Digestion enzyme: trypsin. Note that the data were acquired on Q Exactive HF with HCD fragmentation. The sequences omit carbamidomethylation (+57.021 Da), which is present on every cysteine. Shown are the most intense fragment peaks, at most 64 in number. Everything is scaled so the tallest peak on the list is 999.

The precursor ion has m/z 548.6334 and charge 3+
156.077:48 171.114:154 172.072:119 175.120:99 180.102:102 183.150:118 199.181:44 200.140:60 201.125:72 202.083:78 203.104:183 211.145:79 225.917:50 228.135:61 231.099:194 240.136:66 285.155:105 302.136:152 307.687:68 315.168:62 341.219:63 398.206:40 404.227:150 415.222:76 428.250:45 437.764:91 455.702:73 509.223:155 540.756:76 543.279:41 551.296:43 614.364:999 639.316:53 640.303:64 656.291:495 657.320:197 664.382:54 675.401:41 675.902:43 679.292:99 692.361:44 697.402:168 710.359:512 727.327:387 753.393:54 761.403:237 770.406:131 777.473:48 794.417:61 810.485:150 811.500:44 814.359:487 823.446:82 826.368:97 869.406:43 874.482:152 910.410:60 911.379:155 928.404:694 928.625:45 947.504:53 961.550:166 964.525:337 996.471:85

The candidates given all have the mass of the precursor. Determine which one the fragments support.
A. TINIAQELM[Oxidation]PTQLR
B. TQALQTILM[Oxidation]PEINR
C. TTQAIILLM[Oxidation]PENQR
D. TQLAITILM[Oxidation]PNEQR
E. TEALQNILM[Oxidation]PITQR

E, which is TEALQNILM[Oxidation]PITQR. Per candidate, the matched b and y ions number 6 for A, 1 for B, 2 for C, 1 for D and 12 for E.

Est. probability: 0.99
Ion assignments:
- y1, 175.12
- y3, 404.23
- y5, 614.36
- y5(2+), 307.69
- y6, 761.40
- y7, 874.48
- b2, 231.10
- b3, 302.14
- b4, 415.22
- b5, 543.28
- b6, 657.32
- b7, 770.41
- y6-CH4SO, 697.40
- y7-CH4SO, 810.49
- b6-H2O, 639.32
- b6-NH3, 640.30
- a2, 203.10
- NIL internal, 341.22